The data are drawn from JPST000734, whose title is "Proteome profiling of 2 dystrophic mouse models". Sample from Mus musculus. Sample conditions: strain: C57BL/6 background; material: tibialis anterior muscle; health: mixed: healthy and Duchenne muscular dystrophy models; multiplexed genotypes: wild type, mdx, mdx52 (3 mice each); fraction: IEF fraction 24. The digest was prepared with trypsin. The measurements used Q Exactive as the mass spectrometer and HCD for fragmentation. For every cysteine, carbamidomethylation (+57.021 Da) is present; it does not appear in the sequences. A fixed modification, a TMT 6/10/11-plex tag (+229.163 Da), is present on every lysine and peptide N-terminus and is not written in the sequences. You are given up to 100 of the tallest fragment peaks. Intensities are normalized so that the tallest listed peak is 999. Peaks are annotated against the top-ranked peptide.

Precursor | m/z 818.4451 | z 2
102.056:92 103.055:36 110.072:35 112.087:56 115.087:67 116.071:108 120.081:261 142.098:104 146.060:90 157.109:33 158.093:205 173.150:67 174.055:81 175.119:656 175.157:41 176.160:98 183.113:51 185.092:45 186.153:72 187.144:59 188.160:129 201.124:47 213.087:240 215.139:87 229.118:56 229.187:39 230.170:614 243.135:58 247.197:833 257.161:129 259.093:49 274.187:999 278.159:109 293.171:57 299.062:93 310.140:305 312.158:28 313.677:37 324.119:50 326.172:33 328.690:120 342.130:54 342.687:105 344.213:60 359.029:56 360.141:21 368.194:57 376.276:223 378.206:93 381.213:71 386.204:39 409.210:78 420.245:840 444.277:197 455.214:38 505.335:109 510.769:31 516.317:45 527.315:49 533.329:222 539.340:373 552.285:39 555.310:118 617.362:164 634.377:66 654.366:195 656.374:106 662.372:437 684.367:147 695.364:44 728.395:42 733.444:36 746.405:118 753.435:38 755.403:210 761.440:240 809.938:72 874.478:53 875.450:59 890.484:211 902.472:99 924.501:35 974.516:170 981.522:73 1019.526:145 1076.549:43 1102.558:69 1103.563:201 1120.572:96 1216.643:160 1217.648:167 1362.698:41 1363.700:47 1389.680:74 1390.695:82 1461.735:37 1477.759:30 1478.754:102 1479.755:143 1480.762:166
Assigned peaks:
102.056	Imm-E
112.087	Imm-R-NH3
157.109	y1-H2O
158.093	y1-NH3
175.119	y1
187.144	int(TI-CO)
201.124	int(EV-CO)
215.139	int(TI)
229.118	int(EV)
230.170	intact tag
243.135	int(LE)
257.161	y2-NH3
259.093	int(EE)
274.187	y2
342.130	int(EET-H2O)
360.141	int(EET)
386.204	y3-NH3
420.245	b1
505.335	a2
516.317	y4
533.329	b2
552.285	y9++
617.362	y5
634.377	a3
662.372	b3
728.395	y6-H2O
733.444	a4
746.405	y6
761.440	b4
809.938	precursor-NH3++
875.450	y7
890.484	b5
974.516	y8
1019.526	b6
1102.558	b7-H2O
1103.563	y9
1120.572	b7
1216.643	y10
1217.648	y10 iso1
1362.698	b9
1363.700	b9 iso1
Proposed sequence: W[Trp->Kynurenin]LEVEETIEVR
ID confidence: 0.90
Formula: C70[13C]4H119N16[15N]O24
Calculated mass: 1634.8718 Da
Error: +2.3 ppm
Explained intensity: 52%